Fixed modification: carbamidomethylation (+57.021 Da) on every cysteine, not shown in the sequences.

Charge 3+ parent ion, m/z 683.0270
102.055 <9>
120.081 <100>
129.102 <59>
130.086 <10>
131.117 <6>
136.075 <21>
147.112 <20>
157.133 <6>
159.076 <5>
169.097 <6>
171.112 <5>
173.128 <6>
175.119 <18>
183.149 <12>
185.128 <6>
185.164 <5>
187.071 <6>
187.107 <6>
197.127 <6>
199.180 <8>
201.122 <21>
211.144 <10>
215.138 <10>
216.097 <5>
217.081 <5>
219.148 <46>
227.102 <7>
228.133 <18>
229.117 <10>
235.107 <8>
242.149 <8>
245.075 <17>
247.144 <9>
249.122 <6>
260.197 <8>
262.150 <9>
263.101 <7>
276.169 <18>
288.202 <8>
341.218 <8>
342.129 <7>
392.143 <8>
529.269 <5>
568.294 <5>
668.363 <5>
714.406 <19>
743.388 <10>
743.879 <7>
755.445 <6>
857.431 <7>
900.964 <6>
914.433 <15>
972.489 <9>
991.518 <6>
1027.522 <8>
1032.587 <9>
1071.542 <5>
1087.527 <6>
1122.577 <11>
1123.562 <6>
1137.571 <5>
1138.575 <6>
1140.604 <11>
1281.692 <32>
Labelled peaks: y1 +K (147.112), y2 +I (260.197), y6 (714.406), y8 +EE (972.489), y11 +PLV (1281.692), y15^2 (900.964), b2 +VF (247.144), y1-H2O (129.102), y1-NH3 (130.086), a2 (219.148), internal-PQ(deam)N(deam) (342.129), internal-FDE (392.143), internal-PLVEE (568.294), immonium E (102.055), immonium F (120.081)
Possible sequences:
1. VFDEFKPLVEEPQ(deam)N(deam)LIK (85%)
Theoretical neutral mass: 2046.0561 Da; Mass error: +1.5 ppm; Species: Homo sapiens

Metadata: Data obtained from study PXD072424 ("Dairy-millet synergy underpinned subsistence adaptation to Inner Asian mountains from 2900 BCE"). In terms of species, the sample is from Homo sapiens. Sample conditions: material: dental calculus; extract: EDTA demineralization, FASP tryptic digest. The peptides result from digestion with trypsin. Spectra from Q Exactive HF.